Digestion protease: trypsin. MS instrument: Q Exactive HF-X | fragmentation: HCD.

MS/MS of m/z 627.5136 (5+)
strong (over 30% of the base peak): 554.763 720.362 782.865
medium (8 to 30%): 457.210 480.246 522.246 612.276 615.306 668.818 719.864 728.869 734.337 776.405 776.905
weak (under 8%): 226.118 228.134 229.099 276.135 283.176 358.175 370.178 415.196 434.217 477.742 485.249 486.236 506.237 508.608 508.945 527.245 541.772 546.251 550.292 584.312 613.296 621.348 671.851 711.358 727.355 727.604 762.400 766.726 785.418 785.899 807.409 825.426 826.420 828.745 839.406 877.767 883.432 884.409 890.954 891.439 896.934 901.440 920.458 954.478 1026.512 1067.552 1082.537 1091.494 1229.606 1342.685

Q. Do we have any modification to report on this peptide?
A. No, nothing to report.

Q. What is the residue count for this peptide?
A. 27 amino acid residues.

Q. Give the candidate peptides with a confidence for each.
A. QVFGAFGEIRHVDIPMLDPYREEMAGR, probability 99%

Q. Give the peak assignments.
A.
* 434.22 = y(4)
* 506.24 = y(8)++
* 554.76 = y(9)++
* 370.18 = y(9)+++
* 612.28 = y(10)++
* 668.82 = y(11)++
* 734.34 = y(12)++
* 782.87 = y(13)++
* 522.25 = y(13)+++
* 839.41 = y(14)++
* 766.73 = y(19)+++
* 828.75 = y(21)+++
* 877.77 = y(22)+++
* 901.44 = y(23)+++
* 920.46 = y(24)+++
* 228.13 = b(2)
* 728.87 = b(13)++
* 785.42 = b(14)++
* 1091.49 = y(9)-NH3
* 546.25 = y(9)-NH3++
* 358.18 = b(3)-NH3
* 415.20 = b(4)-NH3
* 485.25 = b(5)-H2O
* 486.24 = b(5)-NH3
* 719.86 = b(13)-H2O++
* 720.36 = b(13)-NH3++
* 776.41 = b(14)-H2O++
* 776.91 = b(14)-NH3++
* 825.43 = b(15)-NH3++
* 229.10 = PM internal
* 276.14 = FGA internal
* 457.21 = DIPM internal

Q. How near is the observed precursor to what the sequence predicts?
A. m/z calculated: 627.5127. Resulting error: +1.4 ppm.

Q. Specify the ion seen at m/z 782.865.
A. m/z: 782.865 | Ion: y(13)++ | Description: the last 13 residues (PMLDPYREEMAGR), charge 2+

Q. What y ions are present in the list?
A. y4, y8, y9, y10, y11, y12, y13, y14, y19, y21, y22, y23 and y24.

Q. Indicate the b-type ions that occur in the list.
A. b2, b13 and b14.